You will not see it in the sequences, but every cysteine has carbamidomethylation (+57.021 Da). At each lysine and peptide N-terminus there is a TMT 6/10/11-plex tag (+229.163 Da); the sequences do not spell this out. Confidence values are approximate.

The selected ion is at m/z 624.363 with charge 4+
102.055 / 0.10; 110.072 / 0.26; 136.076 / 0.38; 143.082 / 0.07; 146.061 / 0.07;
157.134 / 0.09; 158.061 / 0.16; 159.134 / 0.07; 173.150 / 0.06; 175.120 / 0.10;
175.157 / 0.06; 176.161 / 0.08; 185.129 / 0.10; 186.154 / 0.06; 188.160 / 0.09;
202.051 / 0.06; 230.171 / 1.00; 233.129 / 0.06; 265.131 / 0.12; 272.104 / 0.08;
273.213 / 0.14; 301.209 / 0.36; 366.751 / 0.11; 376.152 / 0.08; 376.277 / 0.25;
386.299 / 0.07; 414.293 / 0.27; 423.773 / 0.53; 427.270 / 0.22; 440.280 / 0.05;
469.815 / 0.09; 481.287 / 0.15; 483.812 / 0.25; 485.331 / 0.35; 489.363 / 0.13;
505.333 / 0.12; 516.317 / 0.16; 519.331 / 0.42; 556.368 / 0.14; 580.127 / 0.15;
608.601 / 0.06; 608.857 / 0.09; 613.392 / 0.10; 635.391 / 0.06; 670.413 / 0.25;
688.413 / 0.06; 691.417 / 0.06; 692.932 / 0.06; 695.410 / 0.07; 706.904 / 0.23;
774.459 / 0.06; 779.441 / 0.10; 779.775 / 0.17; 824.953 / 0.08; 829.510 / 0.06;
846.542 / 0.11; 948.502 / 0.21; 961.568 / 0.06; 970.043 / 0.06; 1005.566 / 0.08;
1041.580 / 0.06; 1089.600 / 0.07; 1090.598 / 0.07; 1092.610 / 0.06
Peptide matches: {"ALAAGGYDVEKN(deam)NSRIK": 0.99}
Modifications: deamidation on N12; Molecular formula: C101[13C]12H187N26[15N]3O33; Monoisotopic mass: 2493.4160 Da; Share of listed intensity explained: 58%; Bond coverage: 13 of 16; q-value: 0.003; Measured neutral mass: 2493.423 Da; Residues the ladder does not order: Y7-D8, V9-E10, S14-R15
Peaks accounted for:
  376.28 y1
  489.36 y2
  366.75 y4++
  846.54 y5
  423.77 y5++
  961.57 y6
  481.29 y6++
  440.28 y7+++
  516.32 y9+++
  970.04 y13++
  1005.57 y14++
  301.21 b1
  414.29 b2
  485.33 b3
  556.37 b4
  613.39 b5
  670.41 b6
  948.50 b8
  824.95 b12++
  829.51 y5-NH3
  273.21 a1
  386.30 a2
  143.08 AA internal
  157.13 LA-CO internal
  185.13 LA internal
  102.06 imm. E
  136.08 imm. Y
  230.17 whole tag

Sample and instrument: Taxon: Mus musculus. Recorded for this sample: strain: C3H/10T1/2; material: cell lysate; extract: 4xS1m aptamer RNA pulldown, RNase A eluate. Digest: trypsin. Instrument used: LTQ Orbitrap Elite. Fragmentation used: HCD.